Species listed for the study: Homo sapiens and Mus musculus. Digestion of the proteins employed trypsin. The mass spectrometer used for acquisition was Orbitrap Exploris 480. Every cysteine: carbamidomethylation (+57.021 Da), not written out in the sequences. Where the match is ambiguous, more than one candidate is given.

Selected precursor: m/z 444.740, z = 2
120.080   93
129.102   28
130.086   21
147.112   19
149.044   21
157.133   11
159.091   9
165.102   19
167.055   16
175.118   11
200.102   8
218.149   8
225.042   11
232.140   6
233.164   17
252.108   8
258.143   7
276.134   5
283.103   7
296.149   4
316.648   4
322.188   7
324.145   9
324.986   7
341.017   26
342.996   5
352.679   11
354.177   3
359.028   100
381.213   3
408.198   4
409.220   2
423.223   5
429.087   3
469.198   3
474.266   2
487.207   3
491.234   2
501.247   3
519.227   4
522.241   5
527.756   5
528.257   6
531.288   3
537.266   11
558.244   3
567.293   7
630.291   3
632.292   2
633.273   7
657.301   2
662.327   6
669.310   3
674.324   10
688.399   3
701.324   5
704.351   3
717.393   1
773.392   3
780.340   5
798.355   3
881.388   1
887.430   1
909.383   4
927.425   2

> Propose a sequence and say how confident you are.
1. ALHWYAK, probability 0.99

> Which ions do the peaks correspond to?
129.102 = y1-H2O, 130.086 = y1-NH3, 147.112 = y1, 157.133 = a2, 159.091 = imm(W), 218.149 = y2, 322.188 = b3, 352.679 = y5++, 381.213 = y3, 409.220 = y6++, 567.293 = y4, 704.351 = y5
Apparently also in the isolation window: IFQGNVHNFEK/3 at m/z 444.89, with 423.223 = y3, 537.266 = y4, 674.324 = y5, 773.392 = y6, 887.430 = y7